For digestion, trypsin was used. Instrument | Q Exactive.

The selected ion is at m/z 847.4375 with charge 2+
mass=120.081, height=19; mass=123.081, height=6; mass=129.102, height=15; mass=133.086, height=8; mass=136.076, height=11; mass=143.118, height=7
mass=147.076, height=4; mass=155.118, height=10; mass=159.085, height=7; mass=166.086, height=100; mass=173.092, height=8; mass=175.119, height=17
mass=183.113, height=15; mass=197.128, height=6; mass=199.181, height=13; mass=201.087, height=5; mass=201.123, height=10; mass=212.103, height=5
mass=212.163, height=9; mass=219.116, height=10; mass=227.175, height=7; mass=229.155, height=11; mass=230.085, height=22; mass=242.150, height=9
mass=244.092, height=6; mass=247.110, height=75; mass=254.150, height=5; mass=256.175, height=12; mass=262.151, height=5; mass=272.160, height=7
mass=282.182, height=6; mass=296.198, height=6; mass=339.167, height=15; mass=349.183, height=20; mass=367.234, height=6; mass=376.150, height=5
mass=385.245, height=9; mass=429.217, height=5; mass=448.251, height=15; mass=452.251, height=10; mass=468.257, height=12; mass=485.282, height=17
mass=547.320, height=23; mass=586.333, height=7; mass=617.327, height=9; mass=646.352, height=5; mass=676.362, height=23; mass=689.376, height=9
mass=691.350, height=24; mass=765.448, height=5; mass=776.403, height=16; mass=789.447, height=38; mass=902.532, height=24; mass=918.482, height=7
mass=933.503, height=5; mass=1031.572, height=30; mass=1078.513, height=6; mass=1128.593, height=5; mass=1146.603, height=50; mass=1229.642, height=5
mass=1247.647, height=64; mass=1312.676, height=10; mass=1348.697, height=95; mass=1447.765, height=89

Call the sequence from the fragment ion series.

Precursor neutral mass is 1692.860 Da (m/z 847.4375, charge state 2+).

y fragments, read from the C-terminus, starting with one water and one proton (19.018):
y1 175.119: +156.101 = R
y2 262.151: +87.032 = S
y3 349.183: +87.032 = S
y4 448.251: +99.068 = V
y5 547.320: +99.069 = V
y6 676.362: +129.042 = E
y7 789.447: +113.085 = L/I
y8 902.532: +113.085 = L/I
y9 1031.572: +129.040 = E
y10 1146.603: +115.031 = D
y11 1247.647: +101.044 = T
y12 1348.697: +101.050 = T
y13 1447.765: +99.068 = V
From the final y ion to the whole peptide (MH+): 246.10 = maybe M(+15.99) + V; order not shown

So far the sequence reads <246.10>VTTDELLEVVSSR, with masses in place of the unread parts. L stands for leucine or isoleucine, which have the same mass.

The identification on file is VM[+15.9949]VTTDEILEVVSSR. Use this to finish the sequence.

Gap 246.10 -> VM[+15.9949] (246.104)
Calculated mass 1692.860 Da; observed 1692.860 Da.

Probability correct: 99%
Annotation: 1348.697 is y12 | 1447.765 is y13 | 247.110 is b2 | 1247.647 is y11 | 1146.603 is y10 | 789.447 is y7 | 1031.572 is y9 | 902.532 is y8 | 676.362 is y6 | 547.320 is y5 | 349.183 is y3 | 175.119 is y1 | 448.251 is y4 | 183.113 is b2-64 | 199.181 is int. IL-28 | 201.123 is int. VT | 219.116 is a2 | 227.175 is int. IL | 282.182 is b3-64 | 429.217 is b4-18 | 1229.642 is y11-18 | 262.151 is y2 | 1128.593 is y10-18